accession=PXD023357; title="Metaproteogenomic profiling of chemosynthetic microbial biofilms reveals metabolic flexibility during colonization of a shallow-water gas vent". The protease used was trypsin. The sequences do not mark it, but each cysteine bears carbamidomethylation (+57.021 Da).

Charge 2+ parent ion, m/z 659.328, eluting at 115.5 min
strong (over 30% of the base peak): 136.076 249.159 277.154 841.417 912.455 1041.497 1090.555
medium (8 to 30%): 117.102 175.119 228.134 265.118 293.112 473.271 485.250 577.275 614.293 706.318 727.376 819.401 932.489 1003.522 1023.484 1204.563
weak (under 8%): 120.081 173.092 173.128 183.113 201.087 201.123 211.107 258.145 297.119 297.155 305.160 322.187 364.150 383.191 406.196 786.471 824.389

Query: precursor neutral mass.
Take the m/z, subtract 1.00728, multiply what remains by 2, and you get 1316.641 Da.

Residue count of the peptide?
Residue count: 10.

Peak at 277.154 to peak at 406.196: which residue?
The observed gap, 129.042, agrees with the residue mass of glutamate (E), 129.043.

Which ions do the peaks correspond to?
120.081: immonium F, 136.076: immonium Y, 173.092: internal-EA-CO, 175.119: y1, 201.087: internal-EA, 228.134: internal-NL, 249.159: a2, 265.118: internal-YE-CO, 277.154: b2, 293.112: internal-YE, 305.160: y2-NH3, 322.187: y2, 364.150: internal-YEA, 406.196: b3, 485.250: y3, 614.293: y4, 727.376: y5, 824.389: y6-NH3, 841.417: y6, 912.455: y7, 1023.484: y8-H2O, 1041.497: y8, 1204.563: y9

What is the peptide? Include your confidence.
  LYEANLEYFR	almost certain, 99%

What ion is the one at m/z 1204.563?
The peak at m/z 1204.563 comes from y9, that is, the last 9 residues (YEANLEYFR), charge 1+.